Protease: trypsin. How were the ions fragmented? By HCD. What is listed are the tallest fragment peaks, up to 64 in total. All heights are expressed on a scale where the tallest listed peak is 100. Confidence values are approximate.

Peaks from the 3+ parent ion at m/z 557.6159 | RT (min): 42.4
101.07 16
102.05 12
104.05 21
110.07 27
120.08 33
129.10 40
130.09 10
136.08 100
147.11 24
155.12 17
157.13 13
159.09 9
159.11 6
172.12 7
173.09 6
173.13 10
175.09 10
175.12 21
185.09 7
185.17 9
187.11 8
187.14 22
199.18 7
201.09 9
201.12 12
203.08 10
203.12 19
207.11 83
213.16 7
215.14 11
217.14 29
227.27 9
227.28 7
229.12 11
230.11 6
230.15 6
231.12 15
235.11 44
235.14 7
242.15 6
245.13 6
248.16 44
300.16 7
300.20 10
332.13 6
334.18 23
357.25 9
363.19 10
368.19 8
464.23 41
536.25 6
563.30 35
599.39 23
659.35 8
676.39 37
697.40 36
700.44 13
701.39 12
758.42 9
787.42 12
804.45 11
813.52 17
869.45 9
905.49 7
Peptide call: AYVMAETTQLVTDTK (99%)
Mods: none | Bonds covered: 11 of 14 | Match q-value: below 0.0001 | Observed mass: 1669.826 Da | Order not fixed by the main ion series: A1-Y2, M4-A5, E6-T7
Peak annotations:
101.07 → immonium Q
102.05 → immonium E
104.05 → immonium M
129.10 → y1-H2O
130.09 → y1-NH3
136.08 → immonium Y
147.11 → y1
173.09 → y3-H2O++
173.13 → int VT-CO
175.09 → int MA-CO
185.17 → int LV-CO
201.09 → int AE
201.12 → int VT
203.08 → int MA
203.12 → int VM-CO
207.11 → a2
213.16 → int LV
230.11 → int TQ
230.15 → y2-H2O
231.12 → int VM
235.11 → b2
242.15 → int QL
248.16 → y2
332.13 → int MAE
334.18 → b3
363.19 → y3
464.23 → y4
536.25 → b5
563.30 → y5
676.39 → y6
787.42 → y7-NH3
804.45 → y7
905.49 → y8